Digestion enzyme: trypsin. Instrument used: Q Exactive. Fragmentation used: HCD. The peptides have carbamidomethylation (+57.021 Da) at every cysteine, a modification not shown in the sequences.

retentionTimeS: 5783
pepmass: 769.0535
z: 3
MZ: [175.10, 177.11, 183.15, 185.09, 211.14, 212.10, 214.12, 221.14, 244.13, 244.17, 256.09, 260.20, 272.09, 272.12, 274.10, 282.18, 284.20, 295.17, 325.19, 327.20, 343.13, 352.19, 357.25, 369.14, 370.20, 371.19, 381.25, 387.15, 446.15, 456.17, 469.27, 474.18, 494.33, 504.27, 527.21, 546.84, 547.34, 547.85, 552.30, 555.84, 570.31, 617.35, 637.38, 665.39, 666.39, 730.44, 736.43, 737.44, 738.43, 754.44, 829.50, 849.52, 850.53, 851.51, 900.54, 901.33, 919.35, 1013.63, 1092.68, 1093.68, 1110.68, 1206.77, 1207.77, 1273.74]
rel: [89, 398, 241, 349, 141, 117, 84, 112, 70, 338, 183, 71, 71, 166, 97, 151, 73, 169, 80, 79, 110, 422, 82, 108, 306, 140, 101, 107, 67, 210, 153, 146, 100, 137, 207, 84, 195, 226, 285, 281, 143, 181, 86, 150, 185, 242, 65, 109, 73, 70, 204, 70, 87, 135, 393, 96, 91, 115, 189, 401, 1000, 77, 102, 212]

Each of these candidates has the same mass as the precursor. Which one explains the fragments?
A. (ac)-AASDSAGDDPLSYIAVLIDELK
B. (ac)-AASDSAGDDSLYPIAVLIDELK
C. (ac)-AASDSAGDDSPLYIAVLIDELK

Candidate B.

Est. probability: 99%
Fragment ions: y10 1110.68 | y8 900.54 | b2 185.09 | y10²⁺ 555.84 | y6 730.44 | internal PI-CO 183.15 | y11 1273.74 | b5-H2O 456.17 | b6-H2O 527.21 | y7 829.50 | internal ASD-H2O 256.09 | y5 617.35 | b3 272.12 | internal PIA 282.18 | b5 474.18 | internal PI 211.14 | y4 504.27 | y9 1013.63 | y13²⁺ 737.44 | b4-H2O 369.14 | b4 387.15 | internal PIAV 381.25 | internal PIAVL 494.33 | internal ASD 274.10 | y11²⁺ 637.38 | internal IAV 284.20 | y2 260.20 | a3 244.13